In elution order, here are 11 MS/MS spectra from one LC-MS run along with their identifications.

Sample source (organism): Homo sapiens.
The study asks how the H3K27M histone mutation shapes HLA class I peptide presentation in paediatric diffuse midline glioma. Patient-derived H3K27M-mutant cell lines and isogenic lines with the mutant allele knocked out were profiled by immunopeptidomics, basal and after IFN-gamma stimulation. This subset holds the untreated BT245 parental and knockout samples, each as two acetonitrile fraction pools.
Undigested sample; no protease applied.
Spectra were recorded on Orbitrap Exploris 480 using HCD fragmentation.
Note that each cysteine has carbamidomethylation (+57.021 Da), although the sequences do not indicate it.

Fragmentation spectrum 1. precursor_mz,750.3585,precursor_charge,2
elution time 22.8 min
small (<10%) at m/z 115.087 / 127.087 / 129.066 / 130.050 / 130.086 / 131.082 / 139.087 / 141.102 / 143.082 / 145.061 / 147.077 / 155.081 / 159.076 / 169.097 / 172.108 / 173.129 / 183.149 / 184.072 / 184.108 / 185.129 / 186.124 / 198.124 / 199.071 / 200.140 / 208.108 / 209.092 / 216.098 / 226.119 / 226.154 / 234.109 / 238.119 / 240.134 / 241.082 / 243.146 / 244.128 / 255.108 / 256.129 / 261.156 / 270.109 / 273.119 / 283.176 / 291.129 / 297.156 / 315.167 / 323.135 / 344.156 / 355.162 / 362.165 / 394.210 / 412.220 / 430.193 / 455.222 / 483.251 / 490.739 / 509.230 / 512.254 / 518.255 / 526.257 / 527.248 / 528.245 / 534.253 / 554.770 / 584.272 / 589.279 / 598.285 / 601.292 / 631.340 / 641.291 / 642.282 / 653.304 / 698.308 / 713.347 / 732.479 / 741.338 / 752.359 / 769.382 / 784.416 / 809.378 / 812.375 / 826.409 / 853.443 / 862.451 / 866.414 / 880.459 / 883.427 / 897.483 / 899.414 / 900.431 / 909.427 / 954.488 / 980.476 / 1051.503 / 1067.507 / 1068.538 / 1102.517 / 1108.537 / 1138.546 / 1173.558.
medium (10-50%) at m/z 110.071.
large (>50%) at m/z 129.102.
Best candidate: PAADKEEPAAAGSGAAS
Assignment confidence: probable, 85%
Other possibilities: SAPAADKEEPAAAGSGA - unlikely, 5%
Modified residues: none
Ions assigned (best match): 141.102 is a2, 159.076 is y2-H2O, 169.097 is b2, 240.134 is b3, 355.162 is b4, 455.222 is b9(2+), 483.251 is b5, 490.739 is b10(2+), 526.257 is b11(2+), 554.770 is b12(2+), 589.279 is b13-H2O(2+), 598.285 is b13(2+), 653.304 is b15-H2O(2+), 713.347 is a7, 741.338 is b7, 909.427 is b9, 980.476 is b10, 1051.503 is b11, 1108.537 is b12

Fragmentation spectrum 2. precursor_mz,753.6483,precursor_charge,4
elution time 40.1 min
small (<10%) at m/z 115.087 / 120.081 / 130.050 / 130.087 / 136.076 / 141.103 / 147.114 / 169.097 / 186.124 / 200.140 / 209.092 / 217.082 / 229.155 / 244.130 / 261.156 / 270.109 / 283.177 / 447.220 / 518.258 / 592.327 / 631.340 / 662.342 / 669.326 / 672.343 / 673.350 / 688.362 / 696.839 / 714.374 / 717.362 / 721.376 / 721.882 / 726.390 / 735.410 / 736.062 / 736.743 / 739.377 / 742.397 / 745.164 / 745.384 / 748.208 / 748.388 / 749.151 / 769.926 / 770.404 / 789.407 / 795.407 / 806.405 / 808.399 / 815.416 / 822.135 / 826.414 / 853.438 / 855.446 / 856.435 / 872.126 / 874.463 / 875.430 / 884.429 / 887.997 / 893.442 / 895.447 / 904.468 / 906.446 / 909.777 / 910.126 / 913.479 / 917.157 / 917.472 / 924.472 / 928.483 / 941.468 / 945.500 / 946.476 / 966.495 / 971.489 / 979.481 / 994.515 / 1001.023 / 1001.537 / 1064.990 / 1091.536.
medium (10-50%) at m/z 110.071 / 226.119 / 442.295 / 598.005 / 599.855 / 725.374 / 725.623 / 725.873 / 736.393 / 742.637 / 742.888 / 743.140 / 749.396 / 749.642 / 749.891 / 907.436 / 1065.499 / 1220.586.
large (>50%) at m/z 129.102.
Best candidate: KRNFMESTPEPRPNEWEKRRITPL
Assignment confidence: probable, 90%
Modified residues: none
Ions assigned: 120.081 is immonium F, 229.155 is y2, 442.295 is y7(2+), 447.220 is b7(2+), 598.005 is y14(3+), 599.855 is y9(2+), 736.062 is y18(3+), 749.151 is precursor-H2O(4+), 749.396 is precursor-NH3(4+), 749.642 is precursor-NH3(4+) M+1, 749.891 is precursor-NH3(4+) M+2, 769.926 is y12(2+), 806.405 is b6, 875.430 is b7-H2O, 887.997 is y14-NH3(2+), 893.442 is b7, 907.436 is b15(2+), 909.777 is y22(3+), 928.483 is b22(3+), 1001.023 is y16-NH3(2+), 1064.990 is b17(2+), 1065.499 is b17(2+) M+1, 1091.536 is b9, 1220.586 is b10

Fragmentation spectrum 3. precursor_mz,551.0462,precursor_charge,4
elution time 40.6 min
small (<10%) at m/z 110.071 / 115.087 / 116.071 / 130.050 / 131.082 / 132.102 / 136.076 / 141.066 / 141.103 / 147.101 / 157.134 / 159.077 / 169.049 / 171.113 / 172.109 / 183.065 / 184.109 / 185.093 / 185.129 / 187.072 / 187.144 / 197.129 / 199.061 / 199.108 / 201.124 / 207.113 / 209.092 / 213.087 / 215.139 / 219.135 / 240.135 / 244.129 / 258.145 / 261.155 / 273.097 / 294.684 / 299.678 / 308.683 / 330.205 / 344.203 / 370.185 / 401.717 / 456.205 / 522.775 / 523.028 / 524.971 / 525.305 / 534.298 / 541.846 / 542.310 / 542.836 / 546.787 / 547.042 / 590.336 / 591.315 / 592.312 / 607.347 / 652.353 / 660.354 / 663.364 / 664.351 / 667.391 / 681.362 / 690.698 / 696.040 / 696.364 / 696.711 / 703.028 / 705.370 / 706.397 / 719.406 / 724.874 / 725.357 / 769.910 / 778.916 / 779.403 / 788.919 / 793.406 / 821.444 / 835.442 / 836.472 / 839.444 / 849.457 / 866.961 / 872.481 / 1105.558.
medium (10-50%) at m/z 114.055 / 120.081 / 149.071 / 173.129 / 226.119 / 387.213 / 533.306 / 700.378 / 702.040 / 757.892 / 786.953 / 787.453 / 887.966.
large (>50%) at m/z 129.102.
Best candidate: PSRKFADGEVVRGRWPGSSL
Assignment confidence: probable, 90%
Modified residues: none
Ions assigned: 120.081 is immonium F, 132.102 is y1, 185.093 is b2, 201.124 is y2-H2O, 219.135 is y2, 299.678 is b5-H2O(2+), 308.683 is b5(2+), 344.203 is b6(2+), 401.717 is b7(2+), 546.787 is precursor-NH3(4+), 547.042 is precursor-NH3(4+) M+1, 607.347 is y11(2+), 663.364 is b12-NH3(2+), 690.698 is b19(3+), 700.378 is b13(2+), 702.040 is y19(3+), 757.892 is y14(2+), 769.910 is b14-NH3(2+), 793.406 is y15(2+)

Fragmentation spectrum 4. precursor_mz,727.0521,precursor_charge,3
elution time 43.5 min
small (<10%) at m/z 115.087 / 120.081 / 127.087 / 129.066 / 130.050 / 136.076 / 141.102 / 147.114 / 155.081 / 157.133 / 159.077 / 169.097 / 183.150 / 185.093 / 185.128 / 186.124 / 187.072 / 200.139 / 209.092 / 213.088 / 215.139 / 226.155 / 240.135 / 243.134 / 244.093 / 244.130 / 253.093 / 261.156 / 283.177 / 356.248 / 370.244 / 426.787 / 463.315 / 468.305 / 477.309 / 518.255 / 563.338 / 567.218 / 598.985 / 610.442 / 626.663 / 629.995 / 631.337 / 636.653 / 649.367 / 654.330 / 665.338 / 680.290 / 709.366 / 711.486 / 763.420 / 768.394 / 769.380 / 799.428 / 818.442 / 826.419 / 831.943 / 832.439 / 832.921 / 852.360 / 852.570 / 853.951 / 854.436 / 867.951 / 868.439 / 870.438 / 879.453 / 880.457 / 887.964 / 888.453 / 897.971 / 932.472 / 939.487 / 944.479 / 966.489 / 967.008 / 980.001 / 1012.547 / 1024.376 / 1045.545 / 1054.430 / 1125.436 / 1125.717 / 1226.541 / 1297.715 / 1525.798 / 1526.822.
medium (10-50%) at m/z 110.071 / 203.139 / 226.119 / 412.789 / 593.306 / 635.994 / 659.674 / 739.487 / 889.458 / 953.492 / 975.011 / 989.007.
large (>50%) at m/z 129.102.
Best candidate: IEKRIVITGDGDIDHDQALA
Assignment confidence: confident, 99%
Modified residues: none
Ions assigned: 110.071 is immonium H, 185.128 is y2-H2O, 203.139 is y2, 215.139 is a2, 243.134 is b2, 370.244 is b6(2+), 426.787 is b7(2+), 468.305 is b8-H2O(2+), 477.309 is b8(2+), 563.338 is b10(2+), 649.367 is b12(2+), 654.330 is y6, 711.486 is a6, 739.487 is b6, 763.420 is b14(2+), 831.943 is b15(2+), 832.439 is b15(2+) M+1, 852.570 is b7, 880.457 is b16-H2O(2+), 889.458 is b16(2+), 944.479 is b17-H2O(2+), 953.492 is b17(2+), 980.001 is b18-H2O(2+), 989.007 is b18(2+), 1045.545 is b19(2+), 1226.541 is y12, 1297.715 is b12, 1525.798 is b14

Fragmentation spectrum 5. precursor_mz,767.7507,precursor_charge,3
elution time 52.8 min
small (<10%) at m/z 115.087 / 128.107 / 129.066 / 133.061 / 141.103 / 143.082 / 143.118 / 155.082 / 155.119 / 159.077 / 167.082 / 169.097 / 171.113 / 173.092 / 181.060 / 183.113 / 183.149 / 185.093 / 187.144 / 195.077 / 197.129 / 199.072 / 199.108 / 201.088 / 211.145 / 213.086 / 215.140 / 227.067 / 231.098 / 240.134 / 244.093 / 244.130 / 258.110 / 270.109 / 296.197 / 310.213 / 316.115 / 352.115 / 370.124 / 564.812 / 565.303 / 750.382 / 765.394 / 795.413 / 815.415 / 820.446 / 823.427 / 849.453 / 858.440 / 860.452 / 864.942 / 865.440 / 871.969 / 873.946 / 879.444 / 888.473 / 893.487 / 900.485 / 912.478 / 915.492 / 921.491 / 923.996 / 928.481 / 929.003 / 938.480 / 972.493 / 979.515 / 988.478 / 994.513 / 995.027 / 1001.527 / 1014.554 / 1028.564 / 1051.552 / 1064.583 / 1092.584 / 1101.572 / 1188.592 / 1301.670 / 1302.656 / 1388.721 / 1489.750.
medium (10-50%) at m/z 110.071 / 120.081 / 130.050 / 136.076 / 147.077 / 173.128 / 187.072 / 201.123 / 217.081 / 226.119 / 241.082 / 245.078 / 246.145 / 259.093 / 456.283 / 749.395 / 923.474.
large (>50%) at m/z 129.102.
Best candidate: VTISDASQRTEISTKEVPIVQ
Assignment confidence: confident, 99%
Modified residues: none
Ions assigned: 129.066 is y1-H2O, 130.050 is y1-NH3, 147.077 is y1, 173.128 is a2, 183.113 is b2-H2O, 201.123 is b2, 246.145 is y2, 296.197 is b3-H2O, 310.213 is internal-VPI, 456.283 is y4, 849.453 is y15-NH3(2+), 864.942 is b16-H2O(2+), 865.440 is b16-NH3(2+), 873.946 is b16(2+), 893.487 is y16(2+), 923.474 is b17(2+), 994.513 is y18(2+), 1028.564 is b19(2+), 1092.584 is y20-H2O(2+), 1101.572 is y20(2+), 1188.592 is b11, 1301.670 is b12, 1388.721 is b13, 1489.750 is b14

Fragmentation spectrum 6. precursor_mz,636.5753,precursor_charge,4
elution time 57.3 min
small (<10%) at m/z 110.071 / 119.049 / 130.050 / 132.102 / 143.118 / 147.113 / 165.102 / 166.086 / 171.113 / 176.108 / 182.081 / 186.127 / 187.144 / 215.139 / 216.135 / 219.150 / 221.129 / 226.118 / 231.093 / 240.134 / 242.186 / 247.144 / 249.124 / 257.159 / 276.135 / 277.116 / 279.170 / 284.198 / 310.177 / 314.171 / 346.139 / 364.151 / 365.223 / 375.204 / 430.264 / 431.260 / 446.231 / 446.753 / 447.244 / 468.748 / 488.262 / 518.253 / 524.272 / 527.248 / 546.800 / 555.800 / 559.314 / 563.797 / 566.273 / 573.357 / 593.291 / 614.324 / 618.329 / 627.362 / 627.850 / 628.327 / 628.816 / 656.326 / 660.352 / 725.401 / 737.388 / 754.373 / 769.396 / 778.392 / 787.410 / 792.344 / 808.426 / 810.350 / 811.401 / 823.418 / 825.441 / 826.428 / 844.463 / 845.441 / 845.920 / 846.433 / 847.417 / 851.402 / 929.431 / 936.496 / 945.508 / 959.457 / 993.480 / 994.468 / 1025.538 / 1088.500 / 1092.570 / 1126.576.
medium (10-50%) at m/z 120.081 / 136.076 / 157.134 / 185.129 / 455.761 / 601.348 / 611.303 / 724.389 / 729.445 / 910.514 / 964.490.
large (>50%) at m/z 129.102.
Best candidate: IAVFQKYAGKDGYNYTLSKTEF
Assignment confidence: confident, 99%
Modified residues: none
Ions assigned: 120.081 is immonium F, 136.076 is immonium Y, 157.134 is a2, 166.086 is y1, 185.129 is b2, 257.159 is internal-AGK, 277.116 is y2-H2O, 284.198 is b3, 375.204 is internal-VFQ, 430.264 is internal-TLSK, 431.260 is b4, 524.272 is y4, 559.314 is b5, 593.291 is y5-H2O, 611.303 is y5, 724.389 is y6, 769.396 is b14-H2O(2+), 778.392 is b14(2+), 825.441 is y7, 847.417 is y15(2+), 851.402 is b15-NH3(2+)

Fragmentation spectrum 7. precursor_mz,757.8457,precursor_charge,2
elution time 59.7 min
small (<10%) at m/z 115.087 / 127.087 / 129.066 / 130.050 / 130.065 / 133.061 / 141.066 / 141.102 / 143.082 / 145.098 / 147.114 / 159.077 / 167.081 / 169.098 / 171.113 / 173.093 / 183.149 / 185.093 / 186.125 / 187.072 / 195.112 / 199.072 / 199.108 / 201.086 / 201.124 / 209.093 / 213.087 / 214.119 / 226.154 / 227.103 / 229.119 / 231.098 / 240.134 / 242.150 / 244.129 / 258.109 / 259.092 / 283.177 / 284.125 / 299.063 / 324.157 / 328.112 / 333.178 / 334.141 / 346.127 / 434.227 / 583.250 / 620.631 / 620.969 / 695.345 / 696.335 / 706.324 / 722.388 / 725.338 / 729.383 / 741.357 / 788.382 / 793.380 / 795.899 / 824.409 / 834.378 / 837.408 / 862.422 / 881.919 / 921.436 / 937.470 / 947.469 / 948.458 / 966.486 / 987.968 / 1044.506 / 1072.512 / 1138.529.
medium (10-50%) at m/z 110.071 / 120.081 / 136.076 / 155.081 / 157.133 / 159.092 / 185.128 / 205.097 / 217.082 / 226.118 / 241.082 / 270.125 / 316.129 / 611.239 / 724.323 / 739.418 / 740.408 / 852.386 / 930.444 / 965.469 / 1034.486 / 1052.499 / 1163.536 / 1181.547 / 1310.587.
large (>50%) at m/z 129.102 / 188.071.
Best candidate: ATEGDHLQLSEEW
Assignment confidence: confident, 99%
Modified residues: none
Ions assigned: 110.071 is immonium H, 145.098 is a2, 155.081 is b2-H2O, 159.092 is immonium W, 173.093 is b2, 205.097 is y1, 284.125 is b3-H2O, 316.129 is y2-H2O, 328.112 is internal-SEE-H2O, 334.141 is y2, 346.127 is internal-SEE, 583.250 is a6, 611.239 is b6, 696.335 is a7, 706.324 is b7-H2O, 724.323 is b7, 834.378 is b8-H2O, 852.386 is b8, 937.470 is a9, 947.469 is b9-H2O, 965.469 is b9, 1034.486 is b10-H2O, 1052.499 is b10, 1138.529 is y9-H2O, 1163.536 is b11-H2O, 1181.547 is b11, 1310.587 is b12

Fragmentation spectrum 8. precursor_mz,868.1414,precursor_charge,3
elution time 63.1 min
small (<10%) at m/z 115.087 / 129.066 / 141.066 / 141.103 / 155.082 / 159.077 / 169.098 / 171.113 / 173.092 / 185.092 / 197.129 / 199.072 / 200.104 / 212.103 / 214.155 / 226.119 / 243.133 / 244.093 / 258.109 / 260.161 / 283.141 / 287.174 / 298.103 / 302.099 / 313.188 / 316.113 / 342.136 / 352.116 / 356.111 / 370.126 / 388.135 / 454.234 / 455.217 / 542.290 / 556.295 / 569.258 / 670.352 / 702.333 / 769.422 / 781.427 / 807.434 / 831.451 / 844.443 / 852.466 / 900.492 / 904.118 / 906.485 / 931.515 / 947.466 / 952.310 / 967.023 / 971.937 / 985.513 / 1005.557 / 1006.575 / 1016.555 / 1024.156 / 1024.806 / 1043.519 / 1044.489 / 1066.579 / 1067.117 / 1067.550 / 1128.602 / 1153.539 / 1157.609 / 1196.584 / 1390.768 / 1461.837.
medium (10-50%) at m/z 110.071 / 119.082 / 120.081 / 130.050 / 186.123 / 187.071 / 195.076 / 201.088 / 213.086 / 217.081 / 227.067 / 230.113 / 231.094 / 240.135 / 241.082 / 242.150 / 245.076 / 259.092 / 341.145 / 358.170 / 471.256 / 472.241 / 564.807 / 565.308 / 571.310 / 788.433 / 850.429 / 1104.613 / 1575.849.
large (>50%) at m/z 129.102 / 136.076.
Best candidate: TQQLAQATGKPPQYIAVHVVPDQL
Assignment confidence: confident, 99%
Modified residues: none
Ions assigned: 110.071 is immonium H, 136.076 is immonium Y, 212.103 is b2-H2O, 213.086 is b2-NH3, 230.113 is b2, 242.150 is y2-H2O, 243.133 is y2-NH3, 260.161 is y2, 287.174 is internal-TGK, 313.188 is internal-QLA, 341.145 is b3-NH3, 358.170 is b3, 454.234 is b4-NH3, 455.217 is y4-NH3, 471.256 is b4, 472.241 is y4, 542.290 is b5, 571.310 is y5, 670.352 is b6, 788.433 is y14(2+), 807.434 is y7, 852.466 is y15(2+), 931.515 is y17(2+), 967.023 is b18(2+), 1016.555 is b19(2+), 1066.579 is y20(2+), 1575.849 is y14

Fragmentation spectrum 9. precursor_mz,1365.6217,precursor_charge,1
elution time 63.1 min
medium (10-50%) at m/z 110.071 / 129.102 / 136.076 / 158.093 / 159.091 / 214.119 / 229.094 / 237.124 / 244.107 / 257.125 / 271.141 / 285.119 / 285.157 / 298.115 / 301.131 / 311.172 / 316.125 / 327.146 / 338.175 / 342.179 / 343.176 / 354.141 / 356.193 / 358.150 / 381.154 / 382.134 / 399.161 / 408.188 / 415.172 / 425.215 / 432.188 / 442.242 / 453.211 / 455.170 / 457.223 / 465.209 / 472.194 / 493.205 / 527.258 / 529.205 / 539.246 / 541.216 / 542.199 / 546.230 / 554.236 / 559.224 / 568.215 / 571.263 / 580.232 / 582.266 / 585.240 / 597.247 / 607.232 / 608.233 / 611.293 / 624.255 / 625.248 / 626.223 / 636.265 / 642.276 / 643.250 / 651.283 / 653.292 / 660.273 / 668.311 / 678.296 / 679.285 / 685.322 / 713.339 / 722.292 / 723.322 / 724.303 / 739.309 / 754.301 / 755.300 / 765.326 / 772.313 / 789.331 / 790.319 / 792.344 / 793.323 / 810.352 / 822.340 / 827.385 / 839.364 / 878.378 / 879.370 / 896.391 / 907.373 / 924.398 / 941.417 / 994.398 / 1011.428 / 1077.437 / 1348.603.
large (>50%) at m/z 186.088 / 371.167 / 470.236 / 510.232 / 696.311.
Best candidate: NAANVGWNNSTFA
Assignment confidence: confident, 99%
Modified residues: none
Ions assigned: 158.093 is a2, 159.091 is immonium W, 186.088 is b2, 237.124 is y2, 257.125 is b3, 271.141 is internal-NVG, 285.157 is internal-ANV, 298.115 is internal-NNS-H2O, 316.125 is internal-NNS, 338.175 is y3, 342.179 is internal-ANVG, 343.176 is internal-VGW, 356.193 is internal-AANV, 358.150 is internal-GWN, 371.167 is b4, 415.172 is internal-WNN, 442.242 is a5, 457.223 is internal-NVGW, 470.236 is b5, 472.194 is internal-GWNN, 510.232 is b6-NH3, 527.258 is b6, 539.246 is y5, 636.265 is y6-NH3, 653.292 is y6, 696.311 is b7-NH3, 713.339 is b7, 810.352 is b8-NH3, 822.340 is y7-NH3, 827.385 is b8, 839.364 is y7, 878.378 is y8-H2O, 879.370 is y8-NH3, 896.391 is y8, 924.398 is b9-NH3, 941.417 is b9, 1011.428 is b10-NH3, 1348.603 is precursor-NH3

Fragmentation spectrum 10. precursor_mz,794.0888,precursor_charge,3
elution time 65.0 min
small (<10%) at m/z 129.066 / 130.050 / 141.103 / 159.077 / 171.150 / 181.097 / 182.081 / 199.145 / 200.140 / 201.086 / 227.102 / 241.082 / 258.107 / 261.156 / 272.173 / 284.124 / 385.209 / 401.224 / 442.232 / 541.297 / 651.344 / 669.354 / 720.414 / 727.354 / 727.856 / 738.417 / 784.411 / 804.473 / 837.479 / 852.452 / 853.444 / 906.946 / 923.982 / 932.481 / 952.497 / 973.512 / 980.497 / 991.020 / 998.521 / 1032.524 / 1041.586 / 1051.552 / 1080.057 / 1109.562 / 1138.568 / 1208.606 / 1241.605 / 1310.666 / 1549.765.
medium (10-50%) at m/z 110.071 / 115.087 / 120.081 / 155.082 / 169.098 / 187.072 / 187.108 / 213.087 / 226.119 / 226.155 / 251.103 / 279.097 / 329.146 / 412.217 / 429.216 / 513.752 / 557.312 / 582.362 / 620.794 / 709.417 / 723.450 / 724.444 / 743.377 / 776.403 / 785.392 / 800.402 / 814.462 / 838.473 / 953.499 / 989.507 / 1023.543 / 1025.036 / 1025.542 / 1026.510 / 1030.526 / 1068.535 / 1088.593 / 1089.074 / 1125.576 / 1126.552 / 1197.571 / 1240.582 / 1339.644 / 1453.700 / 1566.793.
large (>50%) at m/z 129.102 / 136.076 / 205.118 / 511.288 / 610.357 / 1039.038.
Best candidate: MPSLKGEGPEVDVNLPKADVVVS
Assignment confidence: confident, 99%
Modified residues: none
Ions assigned: 187.108 is y2-H2O, 205.118 is y2, 284.124 is internal-EGP, 329.146 is internal-DVN, 385.209 is internal-ADVV, 401.224 is a4, 412.217 is internal-PKAD, 429.216 is b4, 442.232 is internal-DVNL, 511.288 is internal-PKADV, 513.752 is b10(2+), 557.312 is b5, 610.357 is internal-PKADVV, 620.794 is b12(2+), 727.354 is b14(2+), 727.856 is b14(2+) M+1, 743.377 is b7, 800.402 is b8, 814.462 is y8, 980.497 is b19-H2O(2+), 989.507 is b19(2+), 1026.510 is b10, 1030.526 is b20-NH3(2+), 1039.038 is b20(2+), 1041.586 is y10, 1080.057 is b21-NH3(2+), 1125.576 is b11, 1240.582 is b12, 1339.644 is b13, 1453.700 is b14, 1549.765 is b15-NH3, 1566.793 is b15
Probable second peptide in the scan: DYIEDDNPELIRP, charge 2, m/z 794.88; its peaks: 272.173 is y2, 279.097 is b2, 953.499 is y8, 1068.535 is y9, 1197.571 is y10, 1310.666 is y11

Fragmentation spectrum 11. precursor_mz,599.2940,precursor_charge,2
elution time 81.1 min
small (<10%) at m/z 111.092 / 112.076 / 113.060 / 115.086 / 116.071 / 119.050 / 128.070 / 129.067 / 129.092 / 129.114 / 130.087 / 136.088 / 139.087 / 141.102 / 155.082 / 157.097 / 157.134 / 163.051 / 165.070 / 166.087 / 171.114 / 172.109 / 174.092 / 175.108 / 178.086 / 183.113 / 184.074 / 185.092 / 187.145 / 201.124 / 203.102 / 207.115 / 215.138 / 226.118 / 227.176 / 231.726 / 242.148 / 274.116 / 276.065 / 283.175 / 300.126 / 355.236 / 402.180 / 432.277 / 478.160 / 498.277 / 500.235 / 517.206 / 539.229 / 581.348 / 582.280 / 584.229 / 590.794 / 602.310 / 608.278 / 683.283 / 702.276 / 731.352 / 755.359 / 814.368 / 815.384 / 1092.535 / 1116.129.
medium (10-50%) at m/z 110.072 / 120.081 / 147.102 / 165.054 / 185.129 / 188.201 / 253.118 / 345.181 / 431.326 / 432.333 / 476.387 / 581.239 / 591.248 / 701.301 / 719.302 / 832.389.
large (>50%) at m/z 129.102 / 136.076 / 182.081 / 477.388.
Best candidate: TTDCLQILAY
Assignment confidence: confident, 98%
Modified residues: only the fixed ones
Ions assigned: 136.076 is immonium Y, 175.108 is a2, 182.081 is y1, 185.092 is b2-H2O, 203.102 is b2, 253.118 is y2, 355.236 is internal-LQI, 402.180 is internal-CLQ, 478.160 is b4, 517.206 is internal-DCLQ, 591.248 is b5, 701.301 is b6-H2O, 702.276 is b6-NH3, 719.302 is b6, 814.368 is b7-H2O, 832.389 is b7